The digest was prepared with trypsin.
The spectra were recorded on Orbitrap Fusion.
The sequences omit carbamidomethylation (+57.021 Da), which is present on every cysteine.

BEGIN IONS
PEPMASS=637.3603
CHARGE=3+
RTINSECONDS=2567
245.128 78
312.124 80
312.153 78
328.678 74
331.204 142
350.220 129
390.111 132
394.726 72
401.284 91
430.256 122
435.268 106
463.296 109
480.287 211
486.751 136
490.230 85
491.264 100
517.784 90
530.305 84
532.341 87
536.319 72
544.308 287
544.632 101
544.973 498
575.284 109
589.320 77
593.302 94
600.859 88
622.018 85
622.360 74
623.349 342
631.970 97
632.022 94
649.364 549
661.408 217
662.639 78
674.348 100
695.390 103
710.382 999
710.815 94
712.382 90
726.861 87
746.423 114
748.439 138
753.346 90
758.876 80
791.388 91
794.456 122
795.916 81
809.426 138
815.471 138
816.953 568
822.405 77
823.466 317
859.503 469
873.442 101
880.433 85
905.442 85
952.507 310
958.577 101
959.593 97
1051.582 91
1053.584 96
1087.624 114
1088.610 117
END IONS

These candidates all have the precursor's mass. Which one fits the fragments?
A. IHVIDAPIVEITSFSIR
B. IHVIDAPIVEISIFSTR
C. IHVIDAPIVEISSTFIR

The answer is C.

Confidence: 99%
Peak labels: 350.220: b(3); 430.256: b(8) 2+; 435.268: y(3); 463.296: b(4); 517.784: y(9)-NH3 2+; 536.319: y(4); 544.308: b(10) 2+; 600.859: b(11) 2+; 622.360: y(11)-H2O 2+; 623.349: y(5); 649.364: b(6); 710.382: y(6); 746.423: b(7); 823.466: y(7); 859.503: b(8); 952.507: y(8); 958.577: b(9); 1051.582: y(9); 1087.624: b(10)